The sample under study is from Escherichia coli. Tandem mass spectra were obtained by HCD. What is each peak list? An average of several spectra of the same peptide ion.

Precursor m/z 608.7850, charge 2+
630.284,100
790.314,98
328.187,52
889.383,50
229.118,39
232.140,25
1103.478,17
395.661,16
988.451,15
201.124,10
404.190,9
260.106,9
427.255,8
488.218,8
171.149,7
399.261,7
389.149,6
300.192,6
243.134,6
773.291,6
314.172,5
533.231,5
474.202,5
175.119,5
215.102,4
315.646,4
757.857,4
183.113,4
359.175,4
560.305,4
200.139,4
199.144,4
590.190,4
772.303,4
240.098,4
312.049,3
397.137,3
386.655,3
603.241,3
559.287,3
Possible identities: {"IDVVC[Carbamidomethyl]PEGDGR": "99%"}
Chemical formula: C49H81N15O19S; Calculated monoisotopic mass: 1215.5554 Da; Intensity explained: 90%
Peak identities:
630.284,100 "y6"
790.314,98 "y7"
328.187,52 "b3"
889.383,50 "y8"
229.118,39 "b2"
232.140,25 "y2"
1103.478,17 "y10"
395.661,16 "y7++"
988.451,15 "y9"
201.124,10 "a2"
404.190,9 "y4"
260.106,9 "internal-VC[Carbamidomethyl]"
427.255,8 "b4"
488.218,8 "?"
171.149,7 "internal-VV-CO"
399.261,7 "a4"
389.149,6 "?"
300.192,6 "a3"
243.134,6 "?"
773.291,6 "y7-NH3"
314.172,5 "internal-DVV"
533.231,5 "y5"
474.202,5 "internal-DVVC[Carbamidomethyl]"
175.119,5 "y1"
215.102,4 "internal-DV"
315.646,4 "y6++"
757.857,4 "?"
183.113,4 "?"
359.175,4 "internal-VVC[Carbamidomethyl]"
560.305,4 "?"
200.139,4 "?"
199.144,4 "internal-VV"
590.190,4 "?"
772.303,4 "y7-H2O"
240.098,4 "?"
312.049,3 "?"
397.137,3 "?"
386.655,3 "y7-H2O++"
603.241,3 "?"
559.287,3 "?"